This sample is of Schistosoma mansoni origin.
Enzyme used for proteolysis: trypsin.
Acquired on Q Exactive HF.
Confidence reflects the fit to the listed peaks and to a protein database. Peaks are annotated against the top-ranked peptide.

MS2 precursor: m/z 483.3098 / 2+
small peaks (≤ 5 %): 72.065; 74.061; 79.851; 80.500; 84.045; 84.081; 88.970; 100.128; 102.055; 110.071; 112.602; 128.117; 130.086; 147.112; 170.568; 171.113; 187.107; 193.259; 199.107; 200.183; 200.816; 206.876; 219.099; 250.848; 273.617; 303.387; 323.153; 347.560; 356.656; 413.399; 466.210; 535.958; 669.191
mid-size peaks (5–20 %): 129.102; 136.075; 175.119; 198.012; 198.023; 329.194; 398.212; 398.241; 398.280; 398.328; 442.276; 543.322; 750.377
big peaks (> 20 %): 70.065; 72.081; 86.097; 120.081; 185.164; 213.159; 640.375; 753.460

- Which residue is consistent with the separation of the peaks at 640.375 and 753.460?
  The gap comes to 113.085. The residue that fits is leucine or isoleucine (L/I), residue mass 113.084.

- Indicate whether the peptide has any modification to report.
  None.

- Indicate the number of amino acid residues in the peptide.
  It contains 9 residues.

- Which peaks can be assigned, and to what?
  y1 +R (175.12), y3 +GP (329.19), y4 +L (442.28), y5 +T (543.32), y6 +P (640.38), y7 +L (753.46), b2 +VL (213.16), a2 (185.16), internal LG (171.11), internal PT (199.11), immonium P (70.07), immonium V (72.08), immonium T (74.06), immonium L/I (86.10)

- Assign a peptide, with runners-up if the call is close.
  VLLPTLGPR - confident

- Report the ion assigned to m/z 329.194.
  Peak m/z 329.194 -> y3: the last 3 residues (GPR), charge 1+.

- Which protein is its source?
  proline--tRNA ligase (A0A3Q0KDH6), residues 74 to 82.

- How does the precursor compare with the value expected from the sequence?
  That is an error of -2.0 ppm, since the calculated m/z is 483.3108.